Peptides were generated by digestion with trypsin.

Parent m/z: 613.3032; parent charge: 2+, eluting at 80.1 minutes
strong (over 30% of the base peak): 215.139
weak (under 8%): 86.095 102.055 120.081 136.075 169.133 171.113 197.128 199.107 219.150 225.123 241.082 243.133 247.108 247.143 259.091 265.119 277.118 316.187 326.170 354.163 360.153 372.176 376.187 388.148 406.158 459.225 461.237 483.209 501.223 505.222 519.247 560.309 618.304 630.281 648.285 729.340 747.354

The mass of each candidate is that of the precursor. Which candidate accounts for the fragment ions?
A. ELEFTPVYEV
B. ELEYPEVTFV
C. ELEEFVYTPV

C (ELEEFVYTPV). Ion types: b and y; matched: 3 for A, 2 for B and 7 for C.

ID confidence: 99%
Fragment matches:
  86.10 imm. L/I
  102.06 a1
  120.08 imm. F
  136.08 imm. Y
  171.11 int(TP-28)
  197.13 y2-18
  199.11 int(TP)
  215.14 y2
  219.15 int(FV-28)
  225.12 b2-18
  241.08 int(EE-18)
  243.13 b2
  247.11 int(YT-18)
  247.14 int(FV)
  259.09 int(EE)
  265.12 int(YT)
  277.12 int(EF)
  316.19 y3
  354.16 b3-18
  372.18 b3
  376.19 int(EFV)
  388.15 int(EEF-18)
  406.16 int(EEF)
  461.24 y4-18
  483.21 b4-18
  501.22 b4
  519.25 int(LEEF)
  560.31 y5-18
  630.28 b5-18
  648.29 b5
  729.34 b6-18
  747.35 b6